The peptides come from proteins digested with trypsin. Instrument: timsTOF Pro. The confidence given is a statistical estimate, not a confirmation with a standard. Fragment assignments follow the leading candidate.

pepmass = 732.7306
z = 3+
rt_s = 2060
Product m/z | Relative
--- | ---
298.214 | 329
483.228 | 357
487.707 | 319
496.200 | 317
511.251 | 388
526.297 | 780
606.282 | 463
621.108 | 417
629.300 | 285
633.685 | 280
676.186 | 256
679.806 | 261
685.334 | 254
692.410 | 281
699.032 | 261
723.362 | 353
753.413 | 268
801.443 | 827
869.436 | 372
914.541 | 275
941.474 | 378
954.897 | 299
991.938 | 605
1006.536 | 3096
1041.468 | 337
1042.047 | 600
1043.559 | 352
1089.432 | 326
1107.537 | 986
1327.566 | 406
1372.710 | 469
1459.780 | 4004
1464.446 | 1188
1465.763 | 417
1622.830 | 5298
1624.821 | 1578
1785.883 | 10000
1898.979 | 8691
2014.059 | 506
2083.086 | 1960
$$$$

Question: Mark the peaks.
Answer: 801.443 y8+ | 914.541 y9+ | 526.297 y10++ | 1372.710 y13+ | 1459.780 y14+ | 1622.830 y15+ | 1785.883 y16+ | 1898.979 y17+ | 1006.536 y18++ | 2083.086 y19+ | 1042.047 y19++ | 298.214 b3+ | 941.474 y17-NH3++

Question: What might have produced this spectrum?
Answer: IAIIYYSTYGHIAQLAEAAK
Reliability: 99%

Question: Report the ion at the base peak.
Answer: m/z 1785.883 is assigned as y16+, that is, the last 16 residues (YYSTYGHIAQLAEAAK), charge 1+.

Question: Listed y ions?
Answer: y8, y9, y10, y13, y14, y15, y16, y17, y18 and y19.

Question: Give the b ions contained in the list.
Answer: b3.

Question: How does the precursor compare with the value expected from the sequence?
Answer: Using the theoretical m/z of 732.7282, one obtains an error of +3.3 ppm.